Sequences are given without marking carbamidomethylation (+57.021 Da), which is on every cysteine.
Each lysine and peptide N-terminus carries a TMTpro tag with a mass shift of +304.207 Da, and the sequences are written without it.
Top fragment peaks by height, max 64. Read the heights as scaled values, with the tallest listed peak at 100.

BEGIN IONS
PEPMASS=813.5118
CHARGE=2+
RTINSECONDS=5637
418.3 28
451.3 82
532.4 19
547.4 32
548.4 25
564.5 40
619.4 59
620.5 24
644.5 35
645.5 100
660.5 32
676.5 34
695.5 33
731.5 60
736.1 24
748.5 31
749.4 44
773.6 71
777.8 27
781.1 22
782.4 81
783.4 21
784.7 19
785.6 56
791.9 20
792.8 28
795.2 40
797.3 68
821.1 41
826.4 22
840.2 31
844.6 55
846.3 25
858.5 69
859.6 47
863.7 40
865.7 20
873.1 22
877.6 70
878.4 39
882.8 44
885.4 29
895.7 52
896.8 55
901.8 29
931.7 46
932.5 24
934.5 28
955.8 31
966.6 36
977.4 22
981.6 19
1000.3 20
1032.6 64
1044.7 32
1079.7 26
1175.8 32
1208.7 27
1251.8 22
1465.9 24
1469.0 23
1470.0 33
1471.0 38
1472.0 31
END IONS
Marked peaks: 418.3 b1, 451.3 y1, 547.4 b2, 564.5 y2, 660.5 b3, 695.5 y3, 731.5 b4, 782.4 y4, 783.4 y4 isotope, 844.6 b5, 895.7 y5, 931.7 b6, 966.6 y6, 1044.7 b7-H2O, 1079.7 y7, 1175.8 b8, 1208.7 y8
Suggested sequence: LELALSMIK
Match confidence: confident, 99%
Modified residues: only the fixed ones
Mass error: +0.5 ppm
Matched intensity: 29%
Observed mass: 1625.009 Da
Order not shown by the fragments: none

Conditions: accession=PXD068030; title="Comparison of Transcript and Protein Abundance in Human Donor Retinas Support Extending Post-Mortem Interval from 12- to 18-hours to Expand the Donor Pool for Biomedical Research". The sample is from Homo sapiens. Recorded for this sample: material: retina (macular punch inferior to fovea); mixed in multiplex: post-mortem interval 12 h and 18 h, 7 donors; fraction: high pH fraction 40% acetonitrile. Cleaved with trypsin. Fragmentation: CID; instrument: Orbitrap Eclipse. The fragment scans are low resolution (about ±0.5 m/z).